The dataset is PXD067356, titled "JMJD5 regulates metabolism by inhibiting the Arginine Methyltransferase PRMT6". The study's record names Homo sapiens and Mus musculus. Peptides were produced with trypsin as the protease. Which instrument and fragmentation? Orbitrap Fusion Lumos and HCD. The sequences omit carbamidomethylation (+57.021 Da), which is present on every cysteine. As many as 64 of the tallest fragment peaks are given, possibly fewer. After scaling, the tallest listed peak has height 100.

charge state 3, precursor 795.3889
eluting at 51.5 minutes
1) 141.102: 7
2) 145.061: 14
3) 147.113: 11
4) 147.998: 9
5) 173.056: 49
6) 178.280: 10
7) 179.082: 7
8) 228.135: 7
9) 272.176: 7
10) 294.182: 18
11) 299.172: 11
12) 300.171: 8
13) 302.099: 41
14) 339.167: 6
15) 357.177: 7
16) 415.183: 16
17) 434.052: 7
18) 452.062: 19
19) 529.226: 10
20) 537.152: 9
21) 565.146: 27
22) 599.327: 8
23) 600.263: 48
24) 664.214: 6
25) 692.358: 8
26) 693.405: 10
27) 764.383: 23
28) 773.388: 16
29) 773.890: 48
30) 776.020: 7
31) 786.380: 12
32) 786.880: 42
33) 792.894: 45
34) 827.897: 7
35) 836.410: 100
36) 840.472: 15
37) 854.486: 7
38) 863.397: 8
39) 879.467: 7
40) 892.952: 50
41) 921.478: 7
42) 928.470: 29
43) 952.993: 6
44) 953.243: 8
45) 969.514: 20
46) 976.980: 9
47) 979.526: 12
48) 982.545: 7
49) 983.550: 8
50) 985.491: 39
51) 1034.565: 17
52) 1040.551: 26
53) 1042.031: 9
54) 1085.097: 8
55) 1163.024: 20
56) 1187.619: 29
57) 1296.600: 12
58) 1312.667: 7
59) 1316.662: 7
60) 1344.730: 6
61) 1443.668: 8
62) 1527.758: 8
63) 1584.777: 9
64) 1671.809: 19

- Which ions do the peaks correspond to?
  145.061 a1, 147.113 y1, 173.056 b1, 228.135 LN internal, 299.172 LNA internal, 302.099 b2, 339.167 ELN-H2O internal, 357.177 ELN internal, 415.183 b3, 529.226 b4, 600.263 b5, 693.405 y5, 764.383 y12^2, 792.894 y13^2, 827.897 y14-NH3^2, 836.410 y14^2, 840.472 y6, 892.952 y15^2, 928.470 y16^2, 969.514 y7, 976.980 y17-NH3^2, 985.491 y17^2, 1040.551 y8, 1042.031 y18^2, 1187.619 y9, 1316.662 y10, 1527.758 y12, 1584.777 y13, 1671.809 y14

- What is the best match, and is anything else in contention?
  [Carbamyl]-EELNAISGPNEFAEFYNRLK
Reliability: 0.90

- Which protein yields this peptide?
  Splicing factor 3A subunit 3 (SF3A3, Q12874, Homo sapiens), residues 70 to 89; number of other genes with the same peptide: 1.

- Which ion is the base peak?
  Peak m/z 836.410 -> y14^2: the last 14 residues (SGPNEFAEFYNRLK), charge 2+.

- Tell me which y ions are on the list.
  y1, y5, y6, y7, y8, y9, y10, y12, y13, y14, y15, y16, y17 and y18.